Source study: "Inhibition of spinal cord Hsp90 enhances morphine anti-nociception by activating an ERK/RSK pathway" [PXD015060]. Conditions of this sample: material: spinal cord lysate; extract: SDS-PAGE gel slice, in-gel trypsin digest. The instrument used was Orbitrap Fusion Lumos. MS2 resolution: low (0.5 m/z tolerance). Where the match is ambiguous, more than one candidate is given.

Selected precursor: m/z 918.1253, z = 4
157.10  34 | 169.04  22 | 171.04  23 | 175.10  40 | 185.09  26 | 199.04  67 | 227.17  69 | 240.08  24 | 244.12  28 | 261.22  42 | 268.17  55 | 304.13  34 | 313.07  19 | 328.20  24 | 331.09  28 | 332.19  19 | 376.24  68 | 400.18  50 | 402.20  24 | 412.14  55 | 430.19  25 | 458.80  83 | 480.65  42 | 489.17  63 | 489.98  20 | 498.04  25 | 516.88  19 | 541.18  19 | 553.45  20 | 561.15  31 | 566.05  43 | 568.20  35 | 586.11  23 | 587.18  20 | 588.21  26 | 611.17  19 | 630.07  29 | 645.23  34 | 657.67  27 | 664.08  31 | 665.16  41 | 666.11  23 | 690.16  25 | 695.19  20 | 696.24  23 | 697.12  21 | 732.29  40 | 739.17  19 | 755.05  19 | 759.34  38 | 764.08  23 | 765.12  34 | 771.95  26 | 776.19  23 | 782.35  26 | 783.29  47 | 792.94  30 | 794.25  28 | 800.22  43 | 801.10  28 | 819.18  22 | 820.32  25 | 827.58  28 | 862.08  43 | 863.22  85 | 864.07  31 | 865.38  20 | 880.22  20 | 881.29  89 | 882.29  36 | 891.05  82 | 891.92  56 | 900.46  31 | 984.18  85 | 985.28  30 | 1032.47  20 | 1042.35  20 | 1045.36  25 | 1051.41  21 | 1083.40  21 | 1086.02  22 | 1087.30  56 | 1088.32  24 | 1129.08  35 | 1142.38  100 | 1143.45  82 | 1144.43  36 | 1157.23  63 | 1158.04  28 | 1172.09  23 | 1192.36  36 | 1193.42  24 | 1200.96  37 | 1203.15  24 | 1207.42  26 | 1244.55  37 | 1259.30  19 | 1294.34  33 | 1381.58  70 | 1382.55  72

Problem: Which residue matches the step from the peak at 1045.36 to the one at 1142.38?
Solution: Taking the difference yields 97.02, in agreement with proline (P), residue mass 97.05.

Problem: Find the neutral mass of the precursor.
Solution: Result 3668.472 Da; calc: (m/z − 1.00728) × 4.

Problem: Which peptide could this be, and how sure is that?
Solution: {"QRS[+79.9663]DDESPSTSSGSSDADQRDPAAPEPEEQEER": "good", "QRSDDES[+79.9663]PSTSSGSSDADQRDPAAPEPEEQEER": "speculative"}

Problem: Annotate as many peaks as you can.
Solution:
| m/z | ion |
|---|---|
| 157.10 | y1-H2O |
| 175.10 | y1 |
| 304.13 | y2 |
| 561.15 | y4 |
| 690.16 | y5 |
| 771.95 | y21(3+) |
| 794.25 | b6-NH3 |
| 800.22 | b7-H3PO4 |
| 801.10 | b7-H3PO4+i |
| 819.18 | y6 |
| 880.22 | b7-H2O |
| 891.05 | y15(2+) |
| 984.18 | y17(2+) |
| 1045.36 | y8 |
| 1087.30 | b20(2+) |
| 1142.38 | y9 |
| 1143.45 | y9+i |
| 1157.23 | y21(2+) |
| 1200.96 | y22(2+) |
| 1381.58 | y12 |
| 1382.55 | y12+i |

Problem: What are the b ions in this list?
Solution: b20.

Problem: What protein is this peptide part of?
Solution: Ubiquitin-conjugating enzyme E2 E3 (Ube2e3, P52483), residues 6 to 38.